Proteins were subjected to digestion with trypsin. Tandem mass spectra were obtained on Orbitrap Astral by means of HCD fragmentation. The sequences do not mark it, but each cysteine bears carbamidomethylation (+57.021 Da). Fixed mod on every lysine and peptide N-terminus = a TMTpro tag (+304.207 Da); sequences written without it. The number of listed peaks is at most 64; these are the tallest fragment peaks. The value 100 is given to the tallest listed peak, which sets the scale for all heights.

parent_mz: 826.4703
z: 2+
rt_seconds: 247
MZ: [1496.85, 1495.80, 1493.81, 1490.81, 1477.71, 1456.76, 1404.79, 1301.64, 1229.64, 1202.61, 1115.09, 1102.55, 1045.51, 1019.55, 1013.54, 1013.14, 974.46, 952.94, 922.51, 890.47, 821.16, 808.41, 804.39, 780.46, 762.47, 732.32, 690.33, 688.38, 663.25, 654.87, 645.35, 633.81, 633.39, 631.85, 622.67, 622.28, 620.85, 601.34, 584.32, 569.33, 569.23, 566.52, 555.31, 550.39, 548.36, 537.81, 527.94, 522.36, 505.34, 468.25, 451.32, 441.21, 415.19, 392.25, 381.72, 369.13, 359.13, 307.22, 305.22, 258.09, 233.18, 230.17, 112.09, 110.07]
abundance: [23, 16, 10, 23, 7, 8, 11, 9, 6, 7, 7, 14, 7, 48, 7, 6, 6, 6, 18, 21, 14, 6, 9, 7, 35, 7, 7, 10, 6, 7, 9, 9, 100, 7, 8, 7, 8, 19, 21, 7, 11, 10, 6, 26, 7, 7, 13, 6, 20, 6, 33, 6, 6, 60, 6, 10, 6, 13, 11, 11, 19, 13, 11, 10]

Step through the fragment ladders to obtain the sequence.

The 2+ precursor ion, m/z 826.4703, has neutral mass 1650.926 Da.

y series, C-terminal residue first, counted from water plus a proton (19.018):
y1 451.32: +432.30 = K(+304.21)
y2 550.39: +99.07 = V
y4 762.47: +212.08 = possibly D + P
y5 922.51: +160.04 = C(+57.02)
y6 1019.55: +97.04 = P
The gap from the last y ion to the whole peptide (MH+) is 632.38, which corresponds to an unread stretch

We read the b series from the N-terminus, starting from a proton (1.007):
b1 392.25: +391.24 = S with the terminal +304.21
b2 505.34: +113.09 = L/I
b3 633.39: +128.05 = Q
b5 890.47: +257.08 = possibly C(+57.02) + P
b7 1102.55: +212.08 = possibly D + P
Mass difference, last b ion to MH+ minus H2O: 531.37 = possibly K(+304.21) + V

Result: SLQPC[212.08]VK, incomplete where a mass is shown. Any L could be I.

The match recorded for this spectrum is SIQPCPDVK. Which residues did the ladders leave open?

Gap 212.08 -> PD (212.080)
Peptide mass: 1650.926 Da (calculated).

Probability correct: 99%
Matched peaks: 451.32 -> y1 +K, 550.39 -> y2 +V, 762.47 -> y4 +PD, 922.51 -> y5 +C, 1019.55 -> y6 +P, 392.25 -> b1 +S, 505.34 -> b2 +I, 633.39 -> b3 +Q, 890.47 -> b5 +PC, 1102.55 -> b7 +PD, 258.09 -> internal-PC, 305.22 -> tag ion